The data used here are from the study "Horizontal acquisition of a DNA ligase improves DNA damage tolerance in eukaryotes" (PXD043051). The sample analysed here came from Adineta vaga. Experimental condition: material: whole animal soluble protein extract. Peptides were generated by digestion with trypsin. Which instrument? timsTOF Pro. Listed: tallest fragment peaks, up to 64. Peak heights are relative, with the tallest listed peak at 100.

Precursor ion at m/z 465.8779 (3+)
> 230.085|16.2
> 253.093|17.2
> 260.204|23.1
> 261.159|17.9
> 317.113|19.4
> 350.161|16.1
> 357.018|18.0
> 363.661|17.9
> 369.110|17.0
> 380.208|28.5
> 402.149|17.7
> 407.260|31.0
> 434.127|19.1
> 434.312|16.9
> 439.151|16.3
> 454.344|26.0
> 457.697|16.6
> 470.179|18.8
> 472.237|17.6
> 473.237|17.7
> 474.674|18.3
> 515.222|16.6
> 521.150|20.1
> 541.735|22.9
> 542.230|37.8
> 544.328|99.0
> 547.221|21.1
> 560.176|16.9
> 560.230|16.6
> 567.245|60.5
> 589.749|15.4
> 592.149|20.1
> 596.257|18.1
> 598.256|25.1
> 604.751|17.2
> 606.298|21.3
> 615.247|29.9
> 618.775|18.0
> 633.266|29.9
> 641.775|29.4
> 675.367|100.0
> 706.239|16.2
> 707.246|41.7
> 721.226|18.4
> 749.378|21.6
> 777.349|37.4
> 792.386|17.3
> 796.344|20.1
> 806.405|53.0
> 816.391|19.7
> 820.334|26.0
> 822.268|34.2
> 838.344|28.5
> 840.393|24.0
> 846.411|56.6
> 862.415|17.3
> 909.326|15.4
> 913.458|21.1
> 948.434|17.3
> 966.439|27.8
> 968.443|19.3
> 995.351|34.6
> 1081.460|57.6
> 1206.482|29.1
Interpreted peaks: 675.367 y_5+ | 544.328 y_4+ | 1081.460 y_8+ | 806.405 y_6+ | 407.260 y_3+ | 633.266 y_10-NH3++ | 641.775 y_10++ | 966.439 y_7+ | 598.256 y_9++ | 521.150 internal NDC(cam)M | 560.176 internal C(cam)MMH | 589.749 y_9-NH3++
ID: LSNDC(cam)MMHFLK
P(correct): 99%
Mods: carbamidomethylation on C5
Monoisotopic mass: 1394.6145 Da
Error: -1.9 ppm
Matched intensity: 30%
Cleavages seen: 8 of 10
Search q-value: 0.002
Measured neutral mass: 1394.612 Da